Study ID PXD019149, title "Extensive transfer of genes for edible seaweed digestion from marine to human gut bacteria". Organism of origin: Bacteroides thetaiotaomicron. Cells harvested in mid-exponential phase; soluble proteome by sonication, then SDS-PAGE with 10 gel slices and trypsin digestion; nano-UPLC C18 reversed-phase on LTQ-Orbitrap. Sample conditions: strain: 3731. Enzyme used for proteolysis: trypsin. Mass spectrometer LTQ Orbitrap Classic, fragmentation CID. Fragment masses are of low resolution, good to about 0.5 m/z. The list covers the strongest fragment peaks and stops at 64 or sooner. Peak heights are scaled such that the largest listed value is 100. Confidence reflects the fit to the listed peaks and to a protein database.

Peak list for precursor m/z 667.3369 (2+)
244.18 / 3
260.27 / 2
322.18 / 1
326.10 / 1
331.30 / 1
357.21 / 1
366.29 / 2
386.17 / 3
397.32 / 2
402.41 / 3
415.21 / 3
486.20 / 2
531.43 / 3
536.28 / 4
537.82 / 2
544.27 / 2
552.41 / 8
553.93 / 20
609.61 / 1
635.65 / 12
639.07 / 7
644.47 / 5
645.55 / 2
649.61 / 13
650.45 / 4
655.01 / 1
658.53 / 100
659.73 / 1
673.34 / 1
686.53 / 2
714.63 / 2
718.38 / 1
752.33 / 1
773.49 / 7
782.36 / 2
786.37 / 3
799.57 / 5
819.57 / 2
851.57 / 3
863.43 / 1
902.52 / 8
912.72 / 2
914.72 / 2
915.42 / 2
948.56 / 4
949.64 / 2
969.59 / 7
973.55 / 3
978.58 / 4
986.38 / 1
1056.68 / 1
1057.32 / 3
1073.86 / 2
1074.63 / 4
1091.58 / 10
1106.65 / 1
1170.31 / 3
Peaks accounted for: y3 (331.30), y4 (402.41), y5 (531.43), y6 (644.47), y7 (773.49), y8 (902.52), y9 (973.55), y10++ (537.82), b4-NH3 (415.21), b5-NH3 (544.27), b7-NH3 (786.37), parent-H2O++ (658.53), y6 M+1 (645.55)
Peptide: QMTAEELEAALK (prob. 99%)
Elemental formula: C56H96N14O21S
Mass error: -0.2 ppm
Bonds covered: 8 of 11
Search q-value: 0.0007
Observed mass: 1332.659 Da